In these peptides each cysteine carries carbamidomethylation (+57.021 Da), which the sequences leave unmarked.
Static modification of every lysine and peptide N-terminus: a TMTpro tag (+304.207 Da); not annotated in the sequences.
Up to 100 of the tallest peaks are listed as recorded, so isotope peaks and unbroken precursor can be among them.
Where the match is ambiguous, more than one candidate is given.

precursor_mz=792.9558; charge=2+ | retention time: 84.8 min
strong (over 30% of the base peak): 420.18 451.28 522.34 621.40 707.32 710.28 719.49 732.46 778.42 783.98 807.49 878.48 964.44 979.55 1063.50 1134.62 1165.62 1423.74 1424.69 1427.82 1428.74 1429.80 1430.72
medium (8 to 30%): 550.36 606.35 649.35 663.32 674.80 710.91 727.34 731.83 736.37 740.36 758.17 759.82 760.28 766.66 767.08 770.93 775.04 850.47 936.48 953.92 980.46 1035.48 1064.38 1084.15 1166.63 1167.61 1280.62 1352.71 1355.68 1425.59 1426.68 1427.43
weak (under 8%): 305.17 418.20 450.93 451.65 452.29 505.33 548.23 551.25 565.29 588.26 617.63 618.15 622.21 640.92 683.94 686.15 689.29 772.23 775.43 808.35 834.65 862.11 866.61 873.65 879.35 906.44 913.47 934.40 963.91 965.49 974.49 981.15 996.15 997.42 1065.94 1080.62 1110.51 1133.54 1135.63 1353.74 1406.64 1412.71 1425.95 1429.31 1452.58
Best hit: DWTAWVAK (firm, 99%)
Mods: only the fixed ones; Elemental formula: C63[13C]14H115N13[15N]4O18; Calculated mass: 1583.8957 Da; Mass error: +0.8 ppm; Share of listed intensity explained: 47%; Bonds covered: 7 of 7; Protein: Putative secreted tripeptidylaminopeptidase (KY5_0355c, A0A291Q1H4); Measured neutral mass: 1583.897 Da; Stretches of unproven order: none
Annotated peaks: 420.18 (b1), 451.28 (y1), 505.33 (y2-NH3), 522.34 (y2), 588.26 (b2-H2O), 606.35 (b2), 621.40 (y3), 622.21 (y3 isotope), 689.29 (b3-H2O), 707.32 (b3), 760.28 (b4-H2O), 778.42 (b4), 783.98 (p-H2O²⁺), 807.49 (y4), 808.35 (y4 isotope), 878.48 (y5), 879.35 (y5 isotope), 936.48 (a5), 964.44 (b5), 965.49 (b5 isotope), 979.55 (y6), 980.46 (y6 isotope), 1035.48 (a6), 1063.50 (b6), 1064.38 (b6 isotope), 1134.62 (b7), 1135.63 (b7 isotope), 1165.62 (y7), 1166.63 (y7 isotope)

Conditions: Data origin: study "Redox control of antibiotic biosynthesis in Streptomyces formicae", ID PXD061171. This one is from Streptomyces formicae. Experimental condition: material: whole-cell biomass; medium: SFM agar; time: 5 days growth. Proteins were subjected to digestion with trypsin. The instrument was Orbitrap Eclipse, and the fragmentation method was CID. Expect fragment mass errors of up to 0.5 m/z.